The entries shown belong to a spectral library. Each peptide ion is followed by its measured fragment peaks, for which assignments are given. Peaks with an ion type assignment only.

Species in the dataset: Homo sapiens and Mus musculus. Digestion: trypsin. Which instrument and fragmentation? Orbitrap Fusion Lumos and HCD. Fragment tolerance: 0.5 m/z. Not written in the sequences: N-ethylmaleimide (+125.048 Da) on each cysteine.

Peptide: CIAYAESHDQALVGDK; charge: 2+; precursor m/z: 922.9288
[
147.12  20 = y1
262.16  13 = y2
314.18  100 = a2
319.24  78 = y3
342.18  89 = b2
413.19  86 = b3
414.16  13 = b3+i
418.27  36 = y4
531.25  23 = y5
548.26  8 = a4
576.24  24 = b4
599.91  8 = y11²⁺
602.30  13 = y6
622.50  8 = b10²⁺
647.22  10 = b5
713.43  9 = y7-NH3
717.03  18 = y13²⁺
730.46  19 = y7
752.57  16 = y14²⁺
845.46  22 = y8
846.36  9 = y8+i
982.56  27 = y9
983.54  14 = y9+i
1069.57  38 = y10
1070.58  22 = y10+i
1087.54  8 = a9
1115.45  16 = b9
1198.57  36 = y11
1199.60  15 = y11+i
1243.51  16 = b10
1244.52  13 = b10+i
1269.61  43 = y12
1270.56  33 = y12+i
1314.56  26 = b11
1315.53  16 = b11+i
1427.61  18 = b12
1428.76  16 = b12+i
1432.72  25 = y13
1433.73  22 = y13+i
1503.76  26 = y14
1504.77  24 = y14+i
1526.66  11 = b13
1527.74  10 = b13+i
]
How sure: 99%

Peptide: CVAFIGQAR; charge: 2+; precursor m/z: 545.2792
[
120.11  33 = imm(F)
157.21  9 = y1-H2O
175.14  14 = y1
229.16  8 = y2-NH3
246.21  9 = y2
272.92  9 = y5²⁺
300.24  37 = a2
328.19  31 = b2
371.05  6 = a3
374.24  8 = y3
381.89  5 = y7²⁺
399.14  37 = b3
400.18  11 = b3+i
414.21  7 = y4-NH3
431.23  100 = y4
432.20  23 = y4+i
527.35  6 = y5-NH3
691.35  70 = y6
692.34  39 = y6+i
762.44  64 = y7
763.42  37 = y7+i
]
How sure: 99%

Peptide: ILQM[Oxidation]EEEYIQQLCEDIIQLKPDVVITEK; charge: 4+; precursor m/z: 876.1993
[
276.22  9 = y2
355.22  12 = b3
377.24  22 = y3
490.20  13 = y4
631.29  11 = b5
748.43  9 = y13²⁺
760.41  11 = b6
870.83  28 = y15²⁺
889.44  54 = b7
890.45  25 = b7+i
900.49  51 = y8
901.54  31 = y8+i
984.80  100 = y16²⁺
1028.62  22 = y9
1029.62  11 = y9+i
1034.45  11 = b8-H2O
1041.36  75 = y17²⁺
1052.48  71 = b8
1053.46  44 = b8+i
1105.34  41 = y18²⁺
1141.70  19 = y10
1142.65  15 = y10+i
1165.56  18 = b9
1252.73  11 = y11-NH3
1269.78  13 = y11
1270.78  13 = y11+i
1382.81  14 = y12
]
How sure: 99%

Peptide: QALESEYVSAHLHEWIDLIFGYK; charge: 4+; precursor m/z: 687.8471
[
159.15  38 = imm(W)
182.08  10 = b2-H2O
296.14  14 = b3-NH3
367.22  16 = y3
514.31  24 = y4
640.33  26 = b6-H2O
643.38  19 = y16³⁺
740.40  16 = y6
836.24  16 = y13²⁺
855.40  42 = y7
856.40  24 = y7+i
890.89  15 = b15²⁺
915.19  100 = y15²⁺
968.56  26 = y8
969.56  14 = y8+i
996.15  14 = b17-H2O²⁺
1046.41  44 = y17²⁺
1154.65  22 = y9
1420.73  19 = y11
]
How sure: 99%